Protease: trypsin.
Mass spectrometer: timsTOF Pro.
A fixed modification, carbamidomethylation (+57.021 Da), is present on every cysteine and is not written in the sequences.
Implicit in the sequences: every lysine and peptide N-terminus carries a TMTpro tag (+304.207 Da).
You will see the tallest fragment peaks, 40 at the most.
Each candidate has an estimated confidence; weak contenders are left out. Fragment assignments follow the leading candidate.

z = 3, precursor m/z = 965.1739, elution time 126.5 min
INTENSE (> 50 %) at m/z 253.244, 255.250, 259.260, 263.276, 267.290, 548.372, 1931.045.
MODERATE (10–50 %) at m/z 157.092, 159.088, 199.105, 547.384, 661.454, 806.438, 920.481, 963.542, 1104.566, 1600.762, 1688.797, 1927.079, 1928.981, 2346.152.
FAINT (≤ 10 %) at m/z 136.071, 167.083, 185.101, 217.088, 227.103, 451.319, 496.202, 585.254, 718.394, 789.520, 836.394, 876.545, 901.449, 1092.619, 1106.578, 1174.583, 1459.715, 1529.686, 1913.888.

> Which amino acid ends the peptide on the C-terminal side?
It is lysine (K).

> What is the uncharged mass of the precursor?
M = (m/z − 1.00728) × 3 = 2892.500 Da.

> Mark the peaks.
451.319 = y1, 548.372 = y2, 661.454 = y3, 789.520 = y4, 876.545 = y5, 1092.619 = y7, 806.438 = b4, 920.481 = b5, 1104.566 = b7, 1459.715 = b10, 1688.797 = b13, 2346.152 = b19, 1529.686 = b11-NH3, 1600.762 = b12-NH3, 1913.888 = b15-NH3, 585.254 = PEESAA internal

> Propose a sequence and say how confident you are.
VSWENPSPEESAALESSQLPK (99%)